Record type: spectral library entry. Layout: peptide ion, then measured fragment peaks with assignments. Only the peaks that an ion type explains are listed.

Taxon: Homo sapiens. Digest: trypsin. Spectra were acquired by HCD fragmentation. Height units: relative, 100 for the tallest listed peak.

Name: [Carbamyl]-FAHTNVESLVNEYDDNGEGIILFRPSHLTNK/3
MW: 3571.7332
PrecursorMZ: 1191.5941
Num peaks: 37
129.102 29 y(1)-H2O
130.086 17 y(1)-NH3
136.075 19 imm(Y)
147.112 25 y(1)
209.102 20 internal AH
216.098 44 internal TN
239.113 24 internal HT
244.129 16 y(2)-NH3
261.156 33 y(2)
362.204 55 y(3)
371.182 30 a(3)
399.177 72 b(3)
444.208 17 internal TNVE
475.287 29 y(4)
500.224 21 b(4)
596.262 16 b(5)-H2O
612.345 18 y(5)
614.265 27 b(5)
663.384 19 y(11)++
696.314 17 b(6)-NH3
713.336 41 b(6)
748.445 18 y(13)++
796.430 24 y(7)
841.472 100 y(15)++
842.379 34 b(7)
911.398 27 b(8)-H2O
929.411 28 b(8)
952.532 34 y(8)
1024.482 35 b(9)-H2O
1042.499 19 b(9)
1099.601 20 y(9)
1141.561 19 b(10)
1212.683 46 y(10)
1325.763 55 y(11)
1495.869 16 y(13)
1496.873 21 y(13) isotope
1681.934 59 y(15)
Match probability: 0.85

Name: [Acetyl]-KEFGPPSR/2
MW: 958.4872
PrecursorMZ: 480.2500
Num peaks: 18
120.081 3 imm(F)
143.118 9 a(1)
158.092 2 y(1)-NH3
175.119 9 y(1)
272.160 35 a(2)
282.145 22 b(2)-H2O
300.155 27 b(2)
359.203 5 y(3)
419.229 2 a(3)
429.213 1 b(3)-H2O
439.229 6 y(4)-NH3
447.224 10 b(3)
456.258 21 y(4)
496.255 4 y(5)-NH3
513.278 43 y(5)
643.314 2 y(6)-NH3
660.345 100 y(6)
789.386 24 y(7)
Match probability: 0.98